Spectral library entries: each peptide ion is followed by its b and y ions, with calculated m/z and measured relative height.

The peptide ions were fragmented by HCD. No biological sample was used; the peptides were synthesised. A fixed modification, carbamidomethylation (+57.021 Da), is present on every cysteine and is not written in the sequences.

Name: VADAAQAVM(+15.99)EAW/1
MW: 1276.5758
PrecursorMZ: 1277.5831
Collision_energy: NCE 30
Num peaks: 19
171.1128 7 b2
205.0972 4 y1
276.1343 3 y2
286.1397 18 b3
357.1768 26 b4
405.1768 2 y3
428.2140 41 b5
552.2123 13 y4
556.2725 55 b6
627.3097 100 b7
651.2807 4 y5
722.3178 2 y6
726.3781 30 b8
850.3763 3 y7
873.4135 10 b9
921.4135 2 y8
992.4506 1 y9
1002.4561 9 b10
1073.4932 4 b11

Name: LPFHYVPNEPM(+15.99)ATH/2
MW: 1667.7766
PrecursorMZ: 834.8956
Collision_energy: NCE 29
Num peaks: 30
156.0768 87 y1
211.1441 17 b2
257.1244 32 y2
328.1616 16 y3
358.2125 6 b3
475.1969 3 y4
495.2714 36 b4
549.2744 2 b9++
572.2497 57 y5
597.8007 4 b10++
656.2930 35 y11++
658.3348 44 b5
671.3184 5 b11++
701.2923 4 y6
706.8370 3 b12++
729.8271 8 y12++
757.4032 93 b6
778.3536 19 y13++
815.3352 5 y7
854.4559 2 b7
912.3880 100 y8
968.4988 4 b8
1011.4564 28 y9
1097.5415 31 b9
1174.5198 23 y10
1311.5786 6 y11
1341.6296 3 b11
1412.6667 5 b12
1458.6471 7 y12
1513.7144 6 b13

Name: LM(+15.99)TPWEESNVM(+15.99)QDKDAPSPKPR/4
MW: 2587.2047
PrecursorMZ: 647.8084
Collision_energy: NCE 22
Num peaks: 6
261.1267 33 b2
362.1744 29 b3
376.7243 12 y7++
710.6689 4 y18+++
743.0198 100 y19+++
776.7023 96 y20+++

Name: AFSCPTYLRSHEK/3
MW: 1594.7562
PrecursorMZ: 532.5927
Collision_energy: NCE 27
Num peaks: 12
147.1128 4 y1
207.1108 2 y3++
219.1128 16 b2
276.1554 2 y2
306.1448 2 b3
517.2749 2 y8++
565.8013 41 y9++
645.8166 16 y10++
689.3326 100 y11++
762.8668 8 y12++
932.4948 2 y7
1130.5953 8 y9

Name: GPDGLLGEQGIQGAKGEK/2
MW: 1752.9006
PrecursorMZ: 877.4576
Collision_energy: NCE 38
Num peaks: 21
147.1128 21 y1
155.0815 23 b2
270.1085 100 b3
276.1554 5 y2
327.1299 46 b4
333.1768 54 y3
440.2140 37 b5
461.2718 50 y4
508.2802 15 y10++
532.3090 18 y5
553.2980 13 b6
589.3304 74 y6
717.3890 19 y7
739.3621 4 b8
830.4730 9 y8
887.4945 33 y9
1015.5531 8 y10
1144.5957 10 y11
1165.5848 5 b12
1201.6172 45 y12
1314.7012 26 y13

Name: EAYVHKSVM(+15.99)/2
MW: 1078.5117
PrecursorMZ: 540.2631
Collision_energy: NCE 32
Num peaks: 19
166.0532 56 y1
201.0870 36 b2
265.1216 10 y2
309.1574 27 y5++
352.1537 4 y3
358.6916 18 y6++
364.1503 24 b3
440.2233 30 y7++
457.7402 1 b8++
463.2187 2 b4
475.7419 14 y8++
480.2487 39 y4
600.2776 6 b5
617.3076 100 y5
716.3760 38 y6
728.3726 5 b6
879.4393 21 y7
914.4730 4 b8
950.4764 2 y8